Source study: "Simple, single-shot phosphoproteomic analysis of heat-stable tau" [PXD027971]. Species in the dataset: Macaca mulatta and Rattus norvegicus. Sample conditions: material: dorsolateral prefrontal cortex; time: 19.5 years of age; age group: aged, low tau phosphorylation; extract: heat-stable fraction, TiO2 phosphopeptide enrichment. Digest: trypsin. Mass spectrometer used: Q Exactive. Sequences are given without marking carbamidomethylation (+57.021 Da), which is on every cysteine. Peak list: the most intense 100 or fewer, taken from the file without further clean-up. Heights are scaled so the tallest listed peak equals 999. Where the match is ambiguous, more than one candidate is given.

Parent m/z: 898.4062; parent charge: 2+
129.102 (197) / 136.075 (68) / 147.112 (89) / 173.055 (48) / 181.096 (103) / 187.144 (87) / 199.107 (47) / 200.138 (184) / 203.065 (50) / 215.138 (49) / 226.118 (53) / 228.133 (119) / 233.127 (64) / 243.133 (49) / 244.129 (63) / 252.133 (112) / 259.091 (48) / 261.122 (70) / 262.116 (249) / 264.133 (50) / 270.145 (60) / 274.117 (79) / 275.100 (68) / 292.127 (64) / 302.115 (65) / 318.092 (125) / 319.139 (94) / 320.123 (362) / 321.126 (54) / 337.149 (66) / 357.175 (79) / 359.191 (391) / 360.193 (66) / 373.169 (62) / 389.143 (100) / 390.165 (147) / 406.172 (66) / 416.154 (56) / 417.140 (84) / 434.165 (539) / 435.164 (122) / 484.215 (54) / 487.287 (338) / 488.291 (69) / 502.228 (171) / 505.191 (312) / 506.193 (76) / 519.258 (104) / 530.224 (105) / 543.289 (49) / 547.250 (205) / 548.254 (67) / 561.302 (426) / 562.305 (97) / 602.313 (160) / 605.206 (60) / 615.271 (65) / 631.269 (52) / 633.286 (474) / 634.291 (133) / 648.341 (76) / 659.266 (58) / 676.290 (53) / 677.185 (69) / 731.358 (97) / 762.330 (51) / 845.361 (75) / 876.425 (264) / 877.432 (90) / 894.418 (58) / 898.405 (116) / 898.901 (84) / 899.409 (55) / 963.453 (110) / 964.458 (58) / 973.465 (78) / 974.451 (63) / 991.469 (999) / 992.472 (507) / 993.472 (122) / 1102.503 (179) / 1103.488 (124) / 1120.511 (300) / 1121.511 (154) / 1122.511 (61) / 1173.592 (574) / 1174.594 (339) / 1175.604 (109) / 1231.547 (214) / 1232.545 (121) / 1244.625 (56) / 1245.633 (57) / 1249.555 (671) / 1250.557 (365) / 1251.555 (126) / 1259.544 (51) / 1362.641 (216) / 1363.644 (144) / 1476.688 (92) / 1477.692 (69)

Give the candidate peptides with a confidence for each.
DGFNIEEPYEDKPDK
ID confidence: 99%

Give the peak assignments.
y1-H2O+ 129.102
imm Y 136.075
y1+ 147.112
b2+ 173.055
internal NI-CO 200.138
internal IE-CO 215.138
internal NI 228.133
internal PY-CO 233.127
internal IE 243.133
y2-H2O+ 244.129
internal EE 259.091
internal PY 261.122
internal FN 262.116
a3+ 292.127
b3-H2O+ 302.115
internal GFN 319.139
b3+ 320.123
b3+ iso1 321.126
internal NIE 357.175
y3+ 359.191
y3+ iso1 360.193
internal EDK 373.169
internal EPY 390.165
a4+ 406.172
b4-H2O+ 416.154
b4-NH3+ 417.140
b4+ 434.165
b4+ iso1 435.164
y4+ 487.287
y4+ iso1 488.291
internal PYED 505.191
internal PYED iso1 506.193
a5+ 519.258
b5-NH3+ 530.224
b5+ 547.250
b5+ iso1 548.254
y5+ 602.313
internal PYEDK 633.286
internal PYEDK iso1 634.291
b6-NH3+ 659.266
b6+ 676.290
y6+ 731.358
y7+ 894.418
precursor++ 898.405
precursor++ iso1 898.901
precursor++ iso2 899.409
y8-H2O+ 973.465
y8-NH3+ 974.451
y8+ 991.469
y8+ iso1 992.472
y8+ iso2 993.472
y9-H2O+ 1102.503
y9-NH3+ 1103.488
y9+ 1120.511
y9+ iso1 1121.511
y9+ iso2 1122.511
y10-H2O+ 1231.547
y10-H2O+ iso1 1232.545
y10+ 1249.555
y10+ iso1 1250.557
y10+ iso2 1251.555
y11+ 1362.641
y11+ iso1 1363.644
y12+ 1476.688
y12+ iso1 1477.692

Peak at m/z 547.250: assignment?
The peak at m/z 547.250 comes from b5+, that is, the first 5 residues (DGFNI), charge 1+.

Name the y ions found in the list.
y1, y3, y4, y5, y6, y7, y8, y9, y10, y11 and y12.